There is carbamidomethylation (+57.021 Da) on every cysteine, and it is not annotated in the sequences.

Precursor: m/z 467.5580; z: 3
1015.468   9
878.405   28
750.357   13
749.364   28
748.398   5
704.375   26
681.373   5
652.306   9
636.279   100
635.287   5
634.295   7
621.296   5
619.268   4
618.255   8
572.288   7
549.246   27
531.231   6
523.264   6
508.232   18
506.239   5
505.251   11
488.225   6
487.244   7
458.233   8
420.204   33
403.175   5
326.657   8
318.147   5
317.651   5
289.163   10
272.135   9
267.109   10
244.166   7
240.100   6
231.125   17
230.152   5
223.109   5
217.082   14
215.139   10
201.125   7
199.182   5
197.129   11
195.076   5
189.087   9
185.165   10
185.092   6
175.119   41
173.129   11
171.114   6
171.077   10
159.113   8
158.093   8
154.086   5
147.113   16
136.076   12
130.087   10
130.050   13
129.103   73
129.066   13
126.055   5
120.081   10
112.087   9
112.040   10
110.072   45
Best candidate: [Acetyl]-NTKHEISEMNR
How sure: strong
Chemical formula: C56H93N19O21S
Precursor error: +0.5 ppm
Intensity explained: 61%
Backbone bonds with an ion: 9 of 10
Measured neutral mass: 1399.652 Da
Residues the ladder does not order: N1-T2
Annotation:
- 110.07: imm(H)
- 112.09: imm(R-NH3)
- 129.07: a(1)
- 158.09: y(1)-NH3
- 173.13: int IS-CO
- 175.12: y(1)
- 185.09: b(3)-NH3 2+
- 189.09: int SE-CO
- 201.13: int IS
- 217.08: int SE
- 230.15: int TK
- 240.10: b(2)-H2O
- 267.11: int HE
- 272.14: y(2)-NH3
- 289.16: y(2)
- 317.65: b(5)-H2O 2+
- 318.15: b(5)-NH3 2+
- 326.66: b(5) 2+
- 403.18: y(3)-NH3
- 420.20: y(3)
- 505.25: b(4)-H2O
- 506.24: b(4)-NH3
- 508.23: y(8) 2+
- 523.26: b(4)
- 531.23: y(4)-H2O
- 549.25: y(4)
- 572.29: y(9) 2+
- 634.30: b(5)-H2O
- 636.28: y(5)
- 652.31: b(5)
- 749.36: y(6)
- 878.41: y(7)
- 1015.47: y(8)

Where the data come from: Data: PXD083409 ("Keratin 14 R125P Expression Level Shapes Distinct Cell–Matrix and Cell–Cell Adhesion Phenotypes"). Species of origin: Homo sapiens. Sample details: material: integrin adhesion complexes from keratinocytes; time: 72 h culture; extract: DTBP-crosslinked integrin adhesion complex isolation, in-gel trypsin digestion. Digested with trypsin. What were the spectra measured on? Q Exactive HF.